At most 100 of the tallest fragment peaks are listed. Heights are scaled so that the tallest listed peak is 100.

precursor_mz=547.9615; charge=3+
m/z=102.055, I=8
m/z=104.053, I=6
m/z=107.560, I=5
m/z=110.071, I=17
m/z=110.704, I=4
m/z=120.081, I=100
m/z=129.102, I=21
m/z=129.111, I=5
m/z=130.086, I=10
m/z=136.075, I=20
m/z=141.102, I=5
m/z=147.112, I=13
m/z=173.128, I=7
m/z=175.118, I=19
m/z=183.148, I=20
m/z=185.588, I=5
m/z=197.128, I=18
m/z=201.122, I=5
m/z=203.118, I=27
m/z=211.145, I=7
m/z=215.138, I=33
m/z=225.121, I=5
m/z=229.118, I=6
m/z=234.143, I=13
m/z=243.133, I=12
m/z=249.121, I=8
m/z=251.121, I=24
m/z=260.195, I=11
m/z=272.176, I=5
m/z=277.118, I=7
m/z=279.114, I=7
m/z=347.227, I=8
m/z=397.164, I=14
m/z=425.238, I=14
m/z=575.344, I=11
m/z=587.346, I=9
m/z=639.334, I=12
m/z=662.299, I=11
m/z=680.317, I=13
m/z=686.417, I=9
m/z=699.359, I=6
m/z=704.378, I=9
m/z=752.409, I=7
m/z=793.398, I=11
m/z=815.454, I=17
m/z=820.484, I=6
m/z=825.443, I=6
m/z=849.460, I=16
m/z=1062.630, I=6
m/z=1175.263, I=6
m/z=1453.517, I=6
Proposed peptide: VC[Carbamidomethyl]HPSVLPIYSELK
Confidence in the match: confident, 99%
Mods: carbamidomethylation on C2
Elemental formula: C75H120N18O21S
Precursor error: +1.9 ppm
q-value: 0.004
Protein: Sodium-coupled neutral amino acid symporter 1 (SLC38A1, Q9H2H9)
Residues: 287-300
Taxon: Homo sapiens
Specificity: one end was not made by the enzyme
Residues the ladder does not order: V1-H3, P4-V6, Y10-E12
Peak labels:
102.055,immonium E
110.071,immonium H
129.102,y(1)-H2O
130.086,y(1)-NH3
136.075,immonium Y
147.112,y(1)
260.195,y(2)
397.164,b(3)
425.238,y(7)^2
639.334,y(5)
662.299,b(6)-H2O
680.317,b(6)
752.409,y(6)
793.398,b(7)
849.460,y(7)

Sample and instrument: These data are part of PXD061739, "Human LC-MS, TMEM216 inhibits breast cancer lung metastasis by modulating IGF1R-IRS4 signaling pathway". The sample derives from Homo sapiens. Sample conditions: strain: 293FT; material: cells; genotype: Flag-TMEM216 expression; treatment: Flag pull-down, bait TMEM216; extract: anti-Flag affinity eluate, SDS-PAGE gel band. The protease here was trypsin. Mass spectrometer: Q Exactive. Fragmentation method: HCD.